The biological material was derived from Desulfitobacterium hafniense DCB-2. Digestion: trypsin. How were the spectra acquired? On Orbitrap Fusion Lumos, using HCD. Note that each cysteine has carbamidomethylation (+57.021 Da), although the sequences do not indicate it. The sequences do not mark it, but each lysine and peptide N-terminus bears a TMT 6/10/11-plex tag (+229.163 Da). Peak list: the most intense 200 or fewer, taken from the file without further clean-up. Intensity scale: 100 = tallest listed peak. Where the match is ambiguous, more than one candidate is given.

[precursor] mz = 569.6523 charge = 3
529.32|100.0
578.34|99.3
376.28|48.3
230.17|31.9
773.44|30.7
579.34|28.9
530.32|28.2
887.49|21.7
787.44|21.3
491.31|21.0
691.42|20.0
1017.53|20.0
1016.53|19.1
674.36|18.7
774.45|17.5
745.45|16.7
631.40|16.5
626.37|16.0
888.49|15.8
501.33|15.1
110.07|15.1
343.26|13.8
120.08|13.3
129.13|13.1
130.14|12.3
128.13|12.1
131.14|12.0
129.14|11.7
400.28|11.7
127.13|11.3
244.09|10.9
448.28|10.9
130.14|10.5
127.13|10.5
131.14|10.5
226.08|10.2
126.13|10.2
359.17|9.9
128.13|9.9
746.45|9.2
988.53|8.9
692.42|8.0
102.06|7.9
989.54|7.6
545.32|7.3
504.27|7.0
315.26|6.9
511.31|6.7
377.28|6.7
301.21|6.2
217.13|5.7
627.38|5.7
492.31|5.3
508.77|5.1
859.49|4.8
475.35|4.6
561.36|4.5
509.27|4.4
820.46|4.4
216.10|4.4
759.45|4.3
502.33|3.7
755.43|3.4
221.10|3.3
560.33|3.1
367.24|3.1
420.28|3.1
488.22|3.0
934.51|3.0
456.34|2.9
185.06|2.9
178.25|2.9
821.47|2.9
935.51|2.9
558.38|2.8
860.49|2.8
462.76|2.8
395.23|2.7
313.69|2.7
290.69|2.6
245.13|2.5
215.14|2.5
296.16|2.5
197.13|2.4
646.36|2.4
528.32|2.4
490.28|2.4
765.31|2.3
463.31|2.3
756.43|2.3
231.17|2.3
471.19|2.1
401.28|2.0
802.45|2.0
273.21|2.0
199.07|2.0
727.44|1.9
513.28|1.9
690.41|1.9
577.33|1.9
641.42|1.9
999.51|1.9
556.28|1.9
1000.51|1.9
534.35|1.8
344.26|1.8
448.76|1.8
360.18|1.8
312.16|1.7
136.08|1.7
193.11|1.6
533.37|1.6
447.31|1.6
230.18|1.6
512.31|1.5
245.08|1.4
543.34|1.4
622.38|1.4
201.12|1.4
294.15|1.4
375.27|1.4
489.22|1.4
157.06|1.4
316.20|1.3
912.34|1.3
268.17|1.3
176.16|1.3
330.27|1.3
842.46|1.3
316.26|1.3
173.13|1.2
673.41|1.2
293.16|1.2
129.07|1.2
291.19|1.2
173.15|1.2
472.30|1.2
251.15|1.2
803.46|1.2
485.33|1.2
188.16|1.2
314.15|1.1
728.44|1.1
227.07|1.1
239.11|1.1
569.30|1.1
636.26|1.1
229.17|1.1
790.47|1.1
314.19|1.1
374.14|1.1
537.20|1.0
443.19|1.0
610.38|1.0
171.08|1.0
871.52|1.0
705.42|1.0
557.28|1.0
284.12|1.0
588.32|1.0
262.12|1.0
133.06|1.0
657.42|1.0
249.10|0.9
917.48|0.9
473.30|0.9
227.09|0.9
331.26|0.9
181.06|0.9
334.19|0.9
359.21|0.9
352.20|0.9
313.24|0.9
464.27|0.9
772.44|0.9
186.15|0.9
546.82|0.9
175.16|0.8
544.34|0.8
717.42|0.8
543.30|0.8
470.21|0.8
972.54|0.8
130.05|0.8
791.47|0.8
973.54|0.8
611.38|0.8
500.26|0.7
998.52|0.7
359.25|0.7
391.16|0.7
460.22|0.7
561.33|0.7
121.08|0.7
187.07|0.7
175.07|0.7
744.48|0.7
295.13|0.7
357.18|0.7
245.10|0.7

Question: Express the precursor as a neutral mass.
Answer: Taking the proton mass 1.00728 off the m/z and then multiplying by 3 gives 1705.935 Da.

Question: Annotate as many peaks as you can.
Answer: 529.32: b3, 578.34: y3, 376.28: y1, 230.17: tag ion, 773.44: b5, 579.34: y3 M+1, 530.32: b3 M+1, 887.49: b6, 491.31: y2, 691.42: y4, 1017.53: b7 M+1, 1016.53: b7, 774.45: b5 M+1, 745.45: a5, 626.37: b4, 888.49: b6 M+1, 501.33: a3, 343.26: b1, 120.08: imm. F, 129.13: reporter, 130.14: reporter, 128.13: reporter, 131.14: reporter, 129.14: reporter, 400.28: b2, 127.13: reporter, 244.09: internal-NE, 130.14: reporter, 127.13: reporter, 131.14: reporter, 226.08: internal-NE-H2O, 126.13: reporter, 359.17: internal-PFN, 128.13: reporter, 746.45: a5 M+1, 988.53: a7, 692.42: y4 M+1, 102.06: imm. E, 989.54: a7 M+1, 315.26: a1, 511.31: b3-H2O, 377.28: y1 M+1, 217.13: internal-PF-CO, 627.38: b4 M+1, 492.31: y2 M+1, 859.49: a6, 820.46: y5, 216.10: internal-NE-CO, 502.33: a3 M+1, 755.43: b5-H2O, 560.33: y3-H2O, 488.22: internal-EPFN, 934.51: y6, 821.47: y5 M+1, 935.51: y6 M+1, 860.49: a6 M+1, 245.13: internal-PF, 756.43: b5-H2O M+1, 231.17: tag ion M+1, 401.28: b2 M+1, 802.45: y5-H2O, 999.51: b7-NH3, 1000.51: b7-NH3 M+1, 344.26: b1 M+1, 360.18: internal-PFN M+1, 512.31: b3-H2O M+1, 201.12: internal-IS, 489.22: internal-EPFN M+1, 316.26: a1 M+1, 173.13: internal-IS-CO, 673.41: y4-H2O, 803.46: y5-H2O M+1, 284.12: internal-GEP, 262.12: internal-FN, 917.48: y6-NH3, 227.09: internal-NE-H2O M+1, 998.52: b7-H2O, 359.25: y1-NH3, 391.16: internal-FNE, 561.33: y3-H2O M+1, 121.08: imm. F M+1, 187.07: internal-GE, 357.18: internal-NEI, 245.10: internal-NE M+1

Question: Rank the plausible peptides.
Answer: IGEPFNEISDK
Assignment confidence: almost certain
Runners-up: none in contention